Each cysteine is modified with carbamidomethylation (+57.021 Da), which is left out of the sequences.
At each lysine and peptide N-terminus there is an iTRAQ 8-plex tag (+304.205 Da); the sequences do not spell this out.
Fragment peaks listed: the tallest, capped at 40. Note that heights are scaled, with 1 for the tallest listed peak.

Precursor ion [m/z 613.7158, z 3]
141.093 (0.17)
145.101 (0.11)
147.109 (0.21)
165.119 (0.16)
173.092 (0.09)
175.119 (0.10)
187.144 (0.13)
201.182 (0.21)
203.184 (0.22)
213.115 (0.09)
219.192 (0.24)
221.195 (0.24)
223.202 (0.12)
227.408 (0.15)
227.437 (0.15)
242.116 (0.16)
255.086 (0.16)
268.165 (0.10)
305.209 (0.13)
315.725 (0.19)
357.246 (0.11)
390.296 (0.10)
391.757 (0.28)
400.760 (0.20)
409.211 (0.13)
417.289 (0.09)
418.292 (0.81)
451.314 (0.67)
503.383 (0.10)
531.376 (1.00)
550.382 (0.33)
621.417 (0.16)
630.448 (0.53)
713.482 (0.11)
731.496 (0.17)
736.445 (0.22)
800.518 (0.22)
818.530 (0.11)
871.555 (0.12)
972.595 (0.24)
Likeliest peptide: LIVTSATLDAVK
ID confidence: confident, 99%
Mods: only the fixed ones; Precursor error: -4.5 ppm; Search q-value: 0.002; Order not shown by the fragments: A6-L8
Fragment annotation:
141.093 (0.17) = none
145.101 (0.11) = none
147.109 (0.21) = none
165.119 (0.16) = none
173.092 (0.09) = internal AT
175.119 (0.10) = none
187.144 (0.13) = none
201.182 (0.21) = none
203.184 (0.22) = none
213.115 (0.09) = none
219.192 (0.24) = none
221.195 (0.24) = none
223.202 (0.12) = none
227.408 (0.15) = none
227.437 (0.15) = none
242.116 (0.16) = none
255.086 (0.16) = none
268.165 (0.10) = none
305.209 (0.13) = tag ion
315.725 (0.19) = none
357.246 (0.11) = none
390.296 (0.10) = a1
391.757 (0.28) = none
400.760 (0.20) = none
409.211 (0.13) = none
417.289 (0.09) = none
418.292 (0.81) = b1
451.314 (0.67) = y1
503.383 (0.10) = a2
531.376 (1.00) = b2
550.382 (0.33) = y2
621.417 (0.16) = y3
630.448 (0.53) = b3
713.482 (0.11) = b4-H2O
731.496 (0.17) = b4
736.445 (0.22) = y4
800.518 (0.22) = b5-H2O
818.530 (0.11) = b5
871.555 (0.12) = b6-H2O
972.595 (0.24) = b7-H2O

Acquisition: This sample is of Capra hircus origin. Sample details: strain: Anhui white goat; material: ovary; itraq mix: prepubertal and pubertal ovaries. Digestion was done with trypsin. Acquisition instrument: Q Exactive HF.